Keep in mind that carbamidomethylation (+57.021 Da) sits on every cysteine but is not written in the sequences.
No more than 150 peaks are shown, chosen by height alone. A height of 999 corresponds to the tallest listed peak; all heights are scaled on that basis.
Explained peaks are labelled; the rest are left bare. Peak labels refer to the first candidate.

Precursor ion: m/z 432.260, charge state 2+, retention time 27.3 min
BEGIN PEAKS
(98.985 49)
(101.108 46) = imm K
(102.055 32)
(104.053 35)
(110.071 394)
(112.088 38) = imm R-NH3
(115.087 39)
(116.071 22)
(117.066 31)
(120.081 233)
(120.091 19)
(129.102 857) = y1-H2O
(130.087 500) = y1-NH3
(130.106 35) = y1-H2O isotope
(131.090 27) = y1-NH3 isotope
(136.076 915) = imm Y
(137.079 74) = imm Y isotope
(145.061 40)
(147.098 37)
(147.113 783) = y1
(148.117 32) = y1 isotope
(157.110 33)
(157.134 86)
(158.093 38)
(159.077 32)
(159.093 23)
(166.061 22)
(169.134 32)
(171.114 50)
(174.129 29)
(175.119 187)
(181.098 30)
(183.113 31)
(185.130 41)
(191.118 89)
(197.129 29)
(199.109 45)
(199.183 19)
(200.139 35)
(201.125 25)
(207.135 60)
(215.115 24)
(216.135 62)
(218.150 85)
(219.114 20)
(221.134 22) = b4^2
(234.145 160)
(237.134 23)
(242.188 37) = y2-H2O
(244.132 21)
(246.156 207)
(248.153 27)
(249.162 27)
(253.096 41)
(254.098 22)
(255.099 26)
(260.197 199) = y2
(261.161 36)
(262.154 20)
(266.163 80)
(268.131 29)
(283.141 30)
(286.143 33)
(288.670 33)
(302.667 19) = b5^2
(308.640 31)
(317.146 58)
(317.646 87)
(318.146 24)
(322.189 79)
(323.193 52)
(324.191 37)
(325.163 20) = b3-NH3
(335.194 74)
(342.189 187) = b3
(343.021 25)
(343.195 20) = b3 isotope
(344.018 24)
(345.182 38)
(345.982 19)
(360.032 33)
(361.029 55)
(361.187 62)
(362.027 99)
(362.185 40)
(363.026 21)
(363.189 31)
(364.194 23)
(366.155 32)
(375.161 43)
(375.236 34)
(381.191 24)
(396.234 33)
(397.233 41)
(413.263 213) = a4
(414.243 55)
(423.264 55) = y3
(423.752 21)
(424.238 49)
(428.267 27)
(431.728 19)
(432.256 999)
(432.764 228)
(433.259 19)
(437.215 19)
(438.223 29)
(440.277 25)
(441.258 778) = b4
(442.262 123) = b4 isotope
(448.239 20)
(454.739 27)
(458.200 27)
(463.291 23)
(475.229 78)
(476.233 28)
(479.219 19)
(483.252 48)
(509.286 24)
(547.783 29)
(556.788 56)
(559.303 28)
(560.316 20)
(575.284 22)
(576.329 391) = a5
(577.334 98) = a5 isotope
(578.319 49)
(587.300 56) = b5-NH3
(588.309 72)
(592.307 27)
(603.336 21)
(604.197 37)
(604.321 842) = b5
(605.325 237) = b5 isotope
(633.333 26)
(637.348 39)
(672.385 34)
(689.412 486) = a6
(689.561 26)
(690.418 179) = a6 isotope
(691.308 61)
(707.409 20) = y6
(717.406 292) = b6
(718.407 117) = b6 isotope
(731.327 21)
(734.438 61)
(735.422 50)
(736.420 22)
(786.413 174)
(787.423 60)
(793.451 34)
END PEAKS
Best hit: RGQVYLK (0.90)
Chemical formula: C39H66N12O10 | Calculated monoisotopic mass: 862.5025 Da | Bonds covered: 5 of 6 | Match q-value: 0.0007 | Protein: STI1 domain-containing protein (101742938, A0A8R2AL80) | Stretches of unproven order: G2-Q3

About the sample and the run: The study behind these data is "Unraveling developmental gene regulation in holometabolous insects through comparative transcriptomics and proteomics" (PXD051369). The sample was sourced from Bombyx mori. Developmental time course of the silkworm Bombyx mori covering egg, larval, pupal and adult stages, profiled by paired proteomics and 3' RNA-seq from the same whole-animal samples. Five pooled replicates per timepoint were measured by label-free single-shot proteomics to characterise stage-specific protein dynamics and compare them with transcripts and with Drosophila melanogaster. The sample: material: whole animal; time: egg, freshly laid (white); stage: egg. Protein cleavage by trypsin. The instrument was Orbitrap Exploris 480, and the fragmentation method was HCD.